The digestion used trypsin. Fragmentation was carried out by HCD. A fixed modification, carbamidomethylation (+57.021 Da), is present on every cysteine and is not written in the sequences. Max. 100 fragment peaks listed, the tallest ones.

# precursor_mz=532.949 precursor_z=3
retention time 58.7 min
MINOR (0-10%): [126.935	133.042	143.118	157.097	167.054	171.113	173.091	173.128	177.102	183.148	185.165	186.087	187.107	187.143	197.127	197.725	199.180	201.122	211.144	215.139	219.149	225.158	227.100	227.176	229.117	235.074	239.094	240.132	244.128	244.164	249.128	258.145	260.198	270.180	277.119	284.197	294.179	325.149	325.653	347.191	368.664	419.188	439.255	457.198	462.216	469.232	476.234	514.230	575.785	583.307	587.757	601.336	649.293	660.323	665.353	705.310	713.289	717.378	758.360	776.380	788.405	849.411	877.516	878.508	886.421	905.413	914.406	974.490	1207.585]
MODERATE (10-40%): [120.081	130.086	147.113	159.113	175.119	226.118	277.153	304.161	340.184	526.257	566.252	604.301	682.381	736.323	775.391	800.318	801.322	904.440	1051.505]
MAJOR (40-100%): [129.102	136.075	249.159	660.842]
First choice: YLLGVFENKADAEK [firm]
Modifications: none
Intensity explained: 65%
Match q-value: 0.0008
Order not shown by the fragments: N8-A10, A12-E13
Peak identities: 136.075 -> imm Y; 249.159 -> a2; 129.102 -> y1-H2O; 660.842 -> y12²⁺; 120.081 -> imm F; 604.301 -> y11²⁺; 526.257 -> y9²⁺; 277.153 -> b2; 147.113 -> y1; 1051.505 -> y9; 904.440 -> y8; 775.391 -> y7; 130.086 -> y1-NH3; 717.378 -> y13²⁺; 347.191 -> y3; 270.180 -> int. LGV; 575.785 -> y10²⁺; 1207.585 -> y11; 199.180 -> int. LL-CO; 171.113 -> int. LG; 258.145 -> y2-H2O; 886.421 -> y8-H2O; 277.119 -> int. FE; 462.216 -> y4; 143.118 -> int. LG-CO; 284.197 -> int. LLG; 758.360 -> y7-NH3; 157.097 -> int. GV; 227.176 -> int. LL
Likely also present: DKPLEVLSM(+15.99)FDER/3 at m/z 532.26, with 175.119 -> y1; 244.128 -> b2; 304.161 -> y2; 419.188 -> y3; 566.252 -> y4; 583.307 -> b5; 713.289 -> y5; 800.318 -> y6